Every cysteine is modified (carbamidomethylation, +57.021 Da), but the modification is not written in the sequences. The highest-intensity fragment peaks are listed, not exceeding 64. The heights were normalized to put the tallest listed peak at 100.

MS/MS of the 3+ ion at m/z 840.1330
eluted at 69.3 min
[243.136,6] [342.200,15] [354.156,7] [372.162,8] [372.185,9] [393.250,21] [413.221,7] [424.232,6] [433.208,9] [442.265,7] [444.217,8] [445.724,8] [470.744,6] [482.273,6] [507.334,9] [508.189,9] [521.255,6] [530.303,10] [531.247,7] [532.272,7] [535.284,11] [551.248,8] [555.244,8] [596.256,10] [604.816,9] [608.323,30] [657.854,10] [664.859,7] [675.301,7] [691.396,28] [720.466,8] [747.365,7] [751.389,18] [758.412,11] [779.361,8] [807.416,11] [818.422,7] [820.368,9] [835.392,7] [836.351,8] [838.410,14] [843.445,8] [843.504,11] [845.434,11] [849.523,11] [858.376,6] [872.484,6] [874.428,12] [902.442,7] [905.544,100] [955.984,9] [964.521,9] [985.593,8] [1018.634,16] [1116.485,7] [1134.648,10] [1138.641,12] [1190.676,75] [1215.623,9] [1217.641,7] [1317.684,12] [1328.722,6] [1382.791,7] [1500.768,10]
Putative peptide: IEVIKDQIM[Oxidation]ELGDIGQTIIFVK
Chance of being right: 0.90
Lower-ranked matches: n/a
Modifications: oxidation on M9
Chemical formula: C114H192N26O35S
Theoretical neutral mass: 2517.3764 Da
Bonds covered: 8 of 21
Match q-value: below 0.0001
Observed mass: 2517.377 Da
Order not shown by the fragments: I1-E2, I4-E10, G12-D13, G15-Q16, T17-I19, F20-K22
Identified fragments:
393.250,y3
720.466,y6
905.544,y8
1018.634,y9
1190.676,y11
1138.641,y20++
243.136,b2
342.200,b3
1215.623,b10
608.323,b10++
1328.722,b11
664.859,b11++
1500.768,b13
807.416,b14++
535.284,b9-NH3++

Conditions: The sample originates from Arabidopsis thaliana. Sample details: extract: IgG bead affinity purification, in-gel tryptic digest. Digestion was done with trypsin. Recorded on maXis.